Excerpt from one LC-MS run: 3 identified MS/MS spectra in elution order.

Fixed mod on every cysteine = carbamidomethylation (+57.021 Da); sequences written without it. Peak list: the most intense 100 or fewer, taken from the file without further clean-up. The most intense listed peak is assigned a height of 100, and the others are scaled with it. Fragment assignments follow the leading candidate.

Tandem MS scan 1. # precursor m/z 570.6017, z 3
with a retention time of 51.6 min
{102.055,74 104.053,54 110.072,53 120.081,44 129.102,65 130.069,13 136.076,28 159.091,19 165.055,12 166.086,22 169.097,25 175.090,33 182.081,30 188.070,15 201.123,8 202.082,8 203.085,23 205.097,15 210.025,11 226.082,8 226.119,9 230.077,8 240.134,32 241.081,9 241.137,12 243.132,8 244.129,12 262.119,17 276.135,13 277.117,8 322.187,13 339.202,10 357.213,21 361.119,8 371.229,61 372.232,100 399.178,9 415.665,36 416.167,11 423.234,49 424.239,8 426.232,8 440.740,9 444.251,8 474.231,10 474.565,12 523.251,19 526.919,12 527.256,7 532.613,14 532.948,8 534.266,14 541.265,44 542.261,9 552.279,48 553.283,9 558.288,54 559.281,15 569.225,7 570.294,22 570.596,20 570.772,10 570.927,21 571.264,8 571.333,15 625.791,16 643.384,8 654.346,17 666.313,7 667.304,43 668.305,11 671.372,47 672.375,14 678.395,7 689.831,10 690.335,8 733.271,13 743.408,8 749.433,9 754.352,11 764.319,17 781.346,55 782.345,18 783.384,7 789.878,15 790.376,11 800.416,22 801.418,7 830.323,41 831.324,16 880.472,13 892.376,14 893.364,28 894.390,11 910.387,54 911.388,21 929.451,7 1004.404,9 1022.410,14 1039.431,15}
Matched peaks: immonium E at 102.06 | immonium M at 104.05 | immonium H at 110.07 | immonium W at 159.09 | a2 at 175.09 | b2 at 203.09 | y1 at 205.10 | y2 at 262.12 | EKL internal at 371.23 | y3 at 399.18 | y7 2+ at 415.67 | y7 2+ 13C at 416.17 | b8 2+ at 440.74 | y14 3+ at 526.92 | y14 3+ 13C at 527.26 | precursor 3+ at 570.60 | precursor 3+ 13C at 570.93 | precursor 3+ 13C2 at 571.26 | y11 2+ at 625.79 | y12 2+ at 689.83 | y12 2+ 13C at 690.34 | y6 at 733.27 | b7 at 743.41 | y13 2+ at 754.35 | y14 2+ at 789.88 | y14 2+ 13C at 790.38 | y7 at 830.32 | y7 13C at 831.32 | b8 at 880.47
Suggested sequence: MAEKLGIHPSSCHGW (firm)
Cleavages seen: 10 of 14 | Protein: L-lactate dehydrogenase B chain (LDHB, P07195) | Taxon: Homo sapiens | Residues whose order the peaks leave open: L5-I7, S10-C12
Likely also present: KDISNLEENDETRF, charge 3, m/z 570.60; its peaks: y1 at 166.09 | b2 at 244.13 | y2 at 322.19 | b3 at 357.21 | y3 at 423.23 | y4 at 552.28 | b5 at 558.29 | y5 at 667.30 | b6 at 671.37 | y6 at 781.35 | b7 at 800.42 | y7 at 910.39 | b8 at 929.45 | y8 at 1039.43

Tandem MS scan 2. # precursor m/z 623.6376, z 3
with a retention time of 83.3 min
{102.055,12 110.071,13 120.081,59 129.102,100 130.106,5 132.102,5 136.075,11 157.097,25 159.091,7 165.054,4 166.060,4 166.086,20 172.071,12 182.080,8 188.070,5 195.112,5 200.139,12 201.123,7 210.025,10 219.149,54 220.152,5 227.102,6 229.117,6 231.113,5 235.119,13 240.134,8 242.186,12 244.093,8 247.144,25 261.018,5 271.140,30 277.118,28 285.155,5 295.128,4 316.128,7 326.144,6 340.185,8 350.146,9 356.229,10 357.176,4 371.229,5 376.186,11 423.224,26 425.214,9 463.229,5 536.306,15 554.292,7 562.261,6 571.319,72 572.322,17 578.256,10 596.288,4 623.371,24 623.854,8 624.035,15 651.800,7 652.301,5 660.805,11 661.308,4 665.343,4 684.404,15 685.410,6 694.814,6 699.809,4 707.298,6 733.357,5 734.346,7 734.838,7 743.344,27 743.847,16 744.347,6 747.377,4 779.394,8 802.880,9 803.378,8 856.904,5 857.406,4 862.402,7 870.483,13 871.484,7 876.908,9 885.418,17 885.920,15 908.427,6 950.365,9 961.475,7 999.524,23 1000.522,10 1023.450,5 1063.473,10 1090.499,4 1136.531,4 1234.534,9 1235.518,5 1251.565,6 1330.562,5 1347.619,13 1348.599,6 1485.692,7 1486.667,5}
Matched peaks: immonium E at 102.06 | immonium H at 110.07 | immonium F at 120.08 | a2 at 129.10 | a2 13C at 130.11 | b2 at 157.10 | y1 at 166.09 | GN internal at 172.07 | DI-CO internal at 201.12 | DI internal at 229.12 | PH internal at 235.12 | LK internal at 242.19 | EN internal at 244.09 | b3 at 271.14 | y2-H2O at 277.12 | GNL internal at 285.16 | y2 at 295.13 | PHD internal at 350.15 | NEL internal at 357.18 | ELK internal at 371.23 | y3 at 423.22 | LPHD internal at 463.23 | y4 at 536.31 | PHDID internal at 578.26 | y5 at 665.34 | y11 2+ at 694.81 | PHDIDE internal at 707.30 | b7 at 733.36 | y12-H2O 2+ at 734.35 | y12-NH3 2+ at 734.84 | y12 2+ at 743.34 | y12 2+ 13C at 743.85 | y12 2+ 13C2 at 744.35 | y6 at 779.39 | y14 2+ at 856.90 | y14 2+ 13C at 857.41 | y15-NH3 2+ at 876.91 | y15 2+ at 885.42 | y15 2+ 13C at 885.92 | y7 at 908.43 | b9 at 961.48 | y8 at 1023.45 | b10 at 1090.50 | y9 at 1136.53 | y10-NH3 at 1234.53 | y10 at 1251.57 | y12 at 1485.69
Suggested sequence: VGNLPHDIDENELKEF (firm)
Cleavages seen: 15 of 15 | Protein: Ras GTPase-activating protein-binding protein 2 (G3BP2, Q9UN86) | Taxon: Homo sapiens | Residues whose order the peaks leave open: none

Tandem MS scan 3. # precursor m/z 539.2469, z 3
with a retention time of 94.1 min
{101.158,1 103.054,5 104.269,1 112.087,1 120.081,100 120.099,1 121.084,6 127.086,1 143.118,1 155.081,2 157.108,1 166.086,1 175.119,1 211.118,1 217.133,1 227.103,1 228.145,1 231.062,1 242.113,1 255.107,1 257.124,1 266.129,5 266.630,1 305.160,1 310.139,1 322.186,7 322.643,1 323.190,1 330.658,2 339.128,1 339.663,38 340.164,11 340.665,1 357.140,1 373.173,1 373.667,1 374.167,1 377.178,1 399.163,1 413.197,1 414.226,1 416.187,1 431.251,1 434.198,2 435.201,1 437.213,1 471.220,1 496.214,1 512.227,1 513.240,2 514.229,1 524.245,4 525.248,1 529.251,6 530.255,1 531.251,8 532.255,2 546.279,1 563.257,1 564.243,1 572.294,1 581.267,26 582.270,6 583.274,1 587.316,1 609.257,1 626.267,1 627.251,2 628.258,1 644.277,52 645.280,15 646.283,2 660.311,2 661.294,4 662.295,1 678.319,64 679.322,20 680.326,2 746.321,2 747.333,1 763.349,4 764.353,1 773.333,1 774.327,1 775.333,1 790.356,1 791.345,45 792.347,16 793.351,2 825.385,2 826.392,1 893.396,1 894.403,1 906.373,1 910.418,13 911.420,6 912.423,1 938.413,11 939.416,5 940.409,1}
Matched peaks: immonium R-NH3 at 112.09 | immonium F at 120.08 | immonium F 13C at 121.08 | PG-CO internal at 127.09 | PG internal at 155.08 | y1 at 166.09 | b2-NH3 at 211.12 | b2 at 228.15 | DD internal at 231.06 | PGS internal at 242.11 | y2-NH3 at 305.16 | y2 at 322.19 | b5 2+ at 322.64 | y2 13C at 323.19 | y6-H2O 2+ at 330.66 | y6 2+ at 339.66 | y6 2+ 13C at 340.16 | y6 2+ 13C2 at 340.67 | PGSD internal at 357.14 | y7 2+ at 413.20 | b3 at 414.23 | GSDR internal at 416.19 | y3 at 437.21 | b4-NH3 at 512.23 | PGSDR internal at 513.24 | y4 at 524.25 | y4 13C at 525.25 | b4 at 529.25 | b4 13C at 530.26 | y5-H2O at 563.26 | y5-NH3 at 564.24 | y5 at 581.27 | y5 13C at 582.27 | y5 13C2 at 583.27 | b5-H2O at 626.27 | b5-NH3 at 627.25 | b5-NH3 13C at 628.26 | b5 at 644.28 | b5 13C at 645.28 | b5 13C2 at 646.28 | y6-H2O at 660.31 | y6-NH3 at 661.29 | y6-NH3 13C at 662.30 | y6 at 678.32 | y6 13C at 679.32 | y6 13C2 at 680.33 | a6 at 763.35 | a6 13C at 764.35 | b6-H2O at 773.33 | b6 at 791.35 | b6 13C at 792.35 | b6 13C2 at 793.35 | y7 at 825.39 | y7 13C at 826.39 | a7 at 910.42 | a7 13C at 911.42 | a7 13C2 at 912.42 | b7 at 938.41 | b7 13C at 939.42
Suggested sequence: RAWDDFFPGSDRF (firm)
Cleavages seen: 11 of 12 | Protein: PRA1 family protein 3 (ARL6IP5, O75915) | Taxon: Homo sapiens | Residues whose order the peaks leave open: R1-A2

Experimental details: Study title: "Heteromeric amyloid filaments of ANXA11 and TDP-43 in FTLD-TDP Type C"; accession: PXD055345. Sample origin: Homo sapiens. Sarkosyl-insoluble filaments were extracted from cortex of individuals with FTLD-TDP Type C and analysed by chymotryptic peptide mass spectrometry. The aim was to identify the proteins that make up the filaments, including ANXA11 together with TDP-43. Runs are STAGE-tip peptide fractions from two individuals. Recorded for this sample: material: prefrontal cortex, sarkosyl-insoluble filament extract; clinical group: FTLD-TDP type C; extract: sarkosyl-insoluble, chymotrypsin digest; fraction: 1. Protease: chymotrypsin. Spectra from Q Exactive Plus, fragmentation method HCD.